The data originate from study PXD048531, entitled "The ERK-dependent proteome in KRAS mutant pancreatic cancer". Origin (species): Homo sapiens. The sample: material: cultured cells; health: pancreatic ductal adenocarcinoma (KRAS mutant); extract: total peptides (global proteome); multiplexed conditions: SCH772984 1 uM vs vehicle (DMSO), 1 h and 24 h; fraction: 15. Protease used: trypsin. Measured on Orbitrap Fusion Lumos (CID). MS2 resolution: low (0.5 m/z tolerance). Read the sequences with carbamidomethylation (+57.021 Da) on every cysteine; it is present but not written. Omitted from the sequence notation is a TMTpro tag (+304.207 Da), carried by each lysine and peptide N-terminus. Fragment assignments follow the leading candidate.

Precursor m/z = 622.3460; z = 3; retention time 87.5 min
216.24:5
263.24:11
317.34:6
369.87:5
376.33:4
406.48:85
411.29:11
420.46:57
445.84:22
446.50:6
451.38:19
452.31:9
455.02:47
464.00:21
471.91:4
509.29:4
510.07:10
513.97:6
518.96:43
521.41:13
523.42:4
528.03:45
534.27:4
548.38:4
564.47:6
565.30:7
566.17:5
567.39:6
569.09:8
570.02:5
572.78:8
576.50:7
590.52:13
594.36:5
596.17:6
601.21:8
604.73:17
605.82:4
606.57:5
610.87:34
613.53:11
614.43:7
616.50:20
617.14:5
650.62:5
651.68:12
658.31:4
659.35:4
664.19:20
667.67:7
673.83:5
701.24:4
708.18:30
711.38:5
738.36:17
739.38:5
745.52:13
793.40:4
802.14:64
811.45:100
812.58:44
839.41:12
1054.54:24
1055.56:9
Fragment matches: 406.48 [y(7) 2+], 464.00 [y(8) 2+], 601.21 [y(10) 2+], 664.19 [b(3)], 802.14 [b(11) 2+], 610.87 [b(8)-H2O 2+], 518.96 [b(6)-H2O 2+ or y(9)-H2O 2+], 528.03 [b(6) 2+ or y(9) 2+], 811.45 [y(7) or b(4)], 1054.54 [b(6) or y(9)], 616.50 [p-H2O 3+]
Leading candidate: LVFFQDAIEHVSR (30%)